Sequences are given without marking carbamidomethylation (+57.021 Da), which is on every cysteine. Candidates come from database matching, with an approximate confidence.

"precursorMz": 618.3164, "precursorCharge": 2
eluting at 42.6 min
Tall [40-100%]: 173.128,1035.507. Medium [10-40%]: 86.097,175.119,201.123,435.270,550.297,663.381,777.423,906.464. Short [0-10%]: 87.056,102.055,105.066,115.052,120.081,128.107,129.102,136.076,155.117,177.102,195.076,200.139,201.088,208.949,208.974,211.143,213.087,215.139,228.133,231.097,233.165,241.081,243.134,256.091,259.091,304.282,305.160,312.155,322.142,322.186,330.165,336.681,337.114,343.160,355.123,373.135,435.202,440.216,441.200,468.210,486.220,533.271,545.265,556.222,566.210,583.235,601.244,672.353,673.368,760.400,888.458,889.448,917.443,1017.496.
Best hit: SIEENLDLFR (confident, 99%)
Molecular formula: C54H86N14O19
Mass error: -0.9 ppm
Taxon: Toxoplasma gondii
Measured neutral mass: 1234.618 Da
Order not shown by the fragments: S1-I2
Peak assignments: 175.119 is y1, 322.186 is y2, 435.270 is y3, 550.297 is y4, 663.381 is y5, 777.423 is y6, 906.464 is y7, 1035.507 is y8, 201.123 is b2, 330.165 is b3, 305.160 is y2-NH3, 533.271 is y4-NH3, 760.400 is y6-NH3, 888.458 is y7-H2O, 1017.496 is y8-H2O, 312.155 is b3-H2O, 441.200 is b4-H2O, 556.222 is b5-NH3, 173.128 is a2, 200.139 is internal NL-CO, 215.139 is internal IE-CO, 228.133 is internal NL, 231.097 is internal EE-CO, 241.081 is internal EE-H2O, 243.134 is internal IE, 259.091 is internal EE, 343.160 is internal NLD, 355.123 is internal EEN-H2O, 373.135 is internal EEN, 486.220 is internal IEEN, 86.097 is L/I immonium, 87.056 is N immonium, 102.055 is E immonium, 120.081 is F immonium

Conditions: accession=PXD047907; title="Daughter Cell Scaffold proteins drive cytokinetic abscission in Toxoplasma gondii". Derived from Toxoplasma gondii GT1. Experimental condition: material: tachyzoites. Proteins were cut into peptides with trypsin. Tandem mass spectra were obtained on Q Exactive.